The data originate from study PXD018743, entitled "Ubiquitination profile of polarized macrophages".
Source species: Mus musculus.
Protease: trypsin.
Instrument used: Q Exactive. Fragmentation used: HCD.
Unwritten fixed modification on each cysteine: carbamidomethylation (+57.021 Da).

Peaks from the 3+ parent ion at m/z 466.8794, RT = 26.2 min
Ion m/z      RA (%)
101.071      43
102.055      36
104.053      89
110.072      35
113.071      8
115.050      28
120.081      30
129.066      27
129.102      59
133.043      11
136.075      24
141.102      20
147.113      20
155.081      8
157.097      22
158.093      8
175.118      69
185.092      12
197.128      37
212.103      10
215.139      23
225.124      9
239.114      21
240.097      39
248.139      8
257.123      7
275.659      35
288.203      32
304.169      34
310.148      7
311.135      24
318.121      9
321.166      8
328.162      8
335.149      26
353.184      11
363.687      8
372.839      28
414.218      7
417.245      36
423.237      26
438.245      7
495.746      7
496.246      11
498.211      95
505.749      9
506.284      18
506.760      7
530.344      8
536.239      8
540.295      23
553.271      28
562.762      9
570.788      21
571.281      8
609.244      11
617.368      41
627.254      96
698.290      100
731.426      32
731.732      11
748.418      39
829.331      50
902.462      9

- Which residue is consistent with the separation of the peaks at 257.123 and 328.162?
  The residue mass of alanine (A) is 71.037, which matches the gap of 71.039.

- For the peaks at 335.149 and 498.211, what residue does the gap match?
  The distance between the peaks is 163.062, which fits the residue mass of tyrosine (Y), 163.063.

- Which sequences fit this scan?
  QQAK[+114.0429]MAEYCR, probability 0.99

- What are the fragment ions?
  175.118	y1
335.149	y2
498.211	y3
627.254	y4
698.290	y5
829.331	y6
536.239	y7++
257.123	b2
328.162	b3
158.093	y1-NH3
318.121	y2-NH3
609.244	y4-H2O
239.114	b2-H2O
240.097	b2-NH3
310.148	b3-H2O
311.135	b3-NH3
553.271	b4-NH3
101.071	a1
102.055	imm E
104.053	imm M
133.043	imm C(cam)
136.075	imm Y

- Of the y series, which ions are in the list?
  y1, y2, y3, y4, y5, y6 and y7.

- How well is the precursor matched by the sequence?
  The computed m/z is 466.8799; the error is therefore -1.2 ppm.

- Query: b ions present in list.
  b2 and b3.